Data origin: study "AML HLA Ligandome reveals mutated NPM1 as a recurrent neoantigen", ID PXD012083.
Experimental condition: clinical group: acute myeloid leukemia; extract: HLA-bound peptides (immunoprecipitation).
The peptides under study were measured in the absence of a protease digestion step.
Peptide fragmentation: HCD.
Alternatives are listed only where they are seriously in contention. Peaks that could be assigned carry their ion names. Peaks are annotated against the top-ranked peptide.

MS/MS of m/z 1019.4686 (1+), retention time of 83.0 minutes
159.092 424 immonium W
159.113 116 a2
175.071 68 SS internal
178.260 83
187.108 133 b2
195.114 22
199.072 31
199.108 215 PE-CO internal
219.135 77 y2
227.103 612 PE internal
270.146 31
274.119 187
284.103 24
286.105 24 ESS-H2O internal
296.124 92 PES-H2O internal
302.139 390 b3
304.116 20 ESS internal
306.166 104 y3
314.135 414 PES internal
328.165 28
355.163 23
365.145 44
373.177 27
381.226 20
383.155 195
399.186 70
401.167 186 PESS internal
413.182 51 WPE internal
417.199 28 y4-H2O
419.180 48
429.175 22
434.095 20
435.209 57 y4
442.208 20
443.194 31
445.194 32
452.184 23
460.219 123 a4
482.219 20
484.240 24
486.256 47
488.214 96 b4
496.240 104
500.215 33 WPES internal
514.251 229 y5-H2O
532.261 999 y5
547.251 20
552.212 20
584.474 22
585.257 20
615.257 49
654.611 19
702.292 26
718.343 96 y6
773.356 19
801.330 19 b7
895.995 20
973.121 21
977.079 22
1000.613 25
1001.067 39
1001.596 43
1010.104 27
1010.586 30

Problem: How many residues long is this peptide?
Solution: Number of residues: 9.

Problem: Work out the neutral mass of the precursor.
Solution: 1018.461 Da, the result of (m/z minus 1.00728) times 1.

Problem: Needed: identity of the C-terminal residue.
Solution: Leucine or isoleucine (L/I)

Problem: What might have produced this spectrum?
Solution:
#1 SVDWPESSL, probability 99%

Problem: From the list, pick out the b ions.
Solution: b2, b3, b4 and b7.

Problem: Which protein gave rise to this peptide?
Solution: Protein ecdysoneless homolog (ECD, O95905), residues 370 to 378.